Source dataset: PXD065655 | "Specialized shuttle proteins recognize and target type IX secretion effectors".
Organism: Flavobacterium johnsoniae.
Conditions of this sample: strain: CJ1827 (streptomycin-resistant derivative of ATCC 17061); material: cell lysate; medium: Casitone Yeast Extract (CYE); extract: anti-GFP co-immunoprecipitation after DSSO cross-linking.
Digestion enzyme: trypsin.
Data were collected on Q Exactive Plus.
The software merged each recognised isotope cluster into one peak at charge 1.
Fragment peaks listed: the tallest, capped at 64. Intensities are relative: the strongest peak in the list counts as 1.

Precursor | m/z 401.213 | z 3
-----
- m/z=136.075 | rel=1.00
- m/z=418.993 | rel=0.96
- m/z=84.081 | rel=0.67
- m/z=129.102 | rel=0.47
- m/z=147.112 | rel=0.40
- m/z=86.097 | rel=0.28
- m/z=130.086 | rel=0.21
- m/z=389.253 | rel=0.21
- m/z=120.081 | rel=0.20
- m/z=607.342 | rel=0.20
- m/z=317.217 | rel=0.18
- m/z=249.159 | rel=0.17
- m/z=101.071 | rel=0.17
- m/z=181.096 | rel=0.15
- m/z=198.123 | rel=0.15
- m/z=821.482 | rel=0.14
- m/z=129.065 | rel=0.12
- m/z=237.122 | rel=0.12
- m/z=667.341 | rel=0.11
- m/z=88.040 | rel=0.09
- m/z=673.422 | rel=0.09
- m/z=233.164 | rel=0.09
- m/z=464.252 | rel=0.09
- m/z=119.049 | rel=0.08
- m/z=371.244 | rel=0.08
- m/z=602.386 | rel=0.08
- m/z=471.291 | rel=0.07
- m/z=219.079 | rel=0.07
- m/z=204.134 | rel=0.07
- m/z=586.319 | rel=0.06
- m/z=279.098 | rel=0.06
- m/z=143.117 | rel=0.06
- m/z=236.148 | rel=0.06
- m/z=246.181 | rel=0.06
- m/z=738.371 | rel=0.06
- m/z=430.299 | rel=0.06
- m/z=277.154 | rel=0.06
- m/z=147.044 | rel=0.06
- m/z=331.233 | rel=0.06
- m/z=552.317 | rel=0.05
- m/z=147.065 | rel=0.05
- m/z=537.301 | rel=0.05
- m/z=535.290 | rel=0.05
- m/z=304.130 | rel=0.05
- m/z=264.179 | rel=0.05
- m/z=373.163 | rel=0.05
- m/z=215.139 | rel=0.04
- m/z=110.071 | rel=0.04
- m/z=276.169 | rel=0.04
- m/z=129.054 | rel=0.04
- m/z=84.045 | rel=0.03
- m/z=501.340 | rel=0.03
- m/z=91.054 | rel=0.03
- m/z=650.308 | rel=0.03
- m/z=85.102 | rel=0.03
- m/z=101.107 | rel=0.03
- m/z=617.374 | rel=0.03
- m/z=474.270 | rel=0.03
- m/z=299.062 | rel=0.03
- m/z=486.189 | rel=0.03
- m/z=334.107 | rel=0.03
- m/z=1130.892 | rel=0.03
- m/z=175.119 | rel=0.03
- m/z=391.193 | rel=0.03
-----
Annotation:
| m/z | ion |
|---|---|
| 136.075 | immonium Y |
| 84.081 | immonium K-NH3 |
| 129.102 | y1-H2O |
| 147.112 | y1 |
| 86.097 | immonium L/I |
| 130.086 | y1-NH3 |
| 389.253 | b3 |
| 120.081 | immonium F |
| 317.217 | y3 |
| 667.341 | b5 |
| 88.040 | immonium D |
| 464.252 | y4 |
| 371.244 | b3-H2O |
| 471.291 | y5-CH4SO |
| 586.319 | y6-CH4SO |
| 246.181 | y2 |
| 738.371 | b6 |
| 552.317 | b4 |
| 535.290 | y5 |
| 276.169 | b2 |
| 650.308 | y6 |
| 101.107 | a1 |
| 334.107 | int DAM(ox) |
Top candidate: KFIYDAM(ox)AVK
Estimated confidence: confident
Mods: oxidation on M7; Molecular formula: C56H88N12O15S; Monoisotopic mass: 1200.6213 Da; Bond coverage: 8 of 9